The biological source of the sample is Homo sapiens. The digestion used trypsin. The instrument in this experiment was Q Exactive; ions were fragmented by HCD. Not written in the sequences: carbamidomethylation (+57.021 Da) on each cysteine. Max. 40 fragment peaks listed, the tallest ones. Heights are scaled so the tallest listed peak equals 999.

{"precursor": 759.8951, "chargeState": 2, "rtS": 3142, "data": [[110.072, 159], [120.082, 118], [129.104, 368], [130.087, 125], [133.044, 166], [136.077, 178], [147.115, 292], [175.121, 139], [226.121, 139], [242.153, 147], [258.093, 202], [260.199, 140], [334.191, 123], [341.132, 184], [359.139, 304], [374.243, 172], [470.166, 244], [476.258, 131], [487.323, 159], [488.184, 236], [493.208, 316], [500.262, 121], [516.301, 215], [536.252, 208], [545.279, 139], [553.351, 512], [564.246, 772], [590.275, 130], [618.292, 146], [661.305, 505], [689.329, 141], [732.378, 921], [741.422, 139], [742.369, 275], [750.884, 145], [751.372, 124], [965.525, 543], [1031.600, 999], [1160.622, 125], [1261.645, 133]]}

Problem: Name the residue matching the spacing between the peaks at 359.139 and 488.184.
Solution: Peak-to-peak difference 129.045; matches glutamate (E), residue mass 129.043.

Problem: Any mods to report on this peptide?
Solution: No, nothing to report.

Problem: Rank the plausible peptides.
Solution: CPTEPGNYIINIK (prob. 99%)

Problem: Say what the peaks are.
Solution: 147.115 y1, 260.199 y2, 374.243 y3, 487.323 y4, 1031.600 y9, 516.301 y9^2, 1160.622 y10, 258.093 b2, 359.139 b3, 488.184 b4, 129.104 y1-18, 130.087 y1-17, 341.132 b3-18, 470.166 b4-18, 133.044 a1, 750.884 precursor-18^2, 751.372 precursor-17^2, 545.279 PGNYI internal, 136.077 Y immonium

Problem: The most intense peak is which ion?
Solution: You are looking at y9 at m/z 1031.600, which corresponds to the last 9 residues (PGNYIINIK), charge 1+.

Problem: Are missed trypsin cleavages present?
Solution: Count: 0.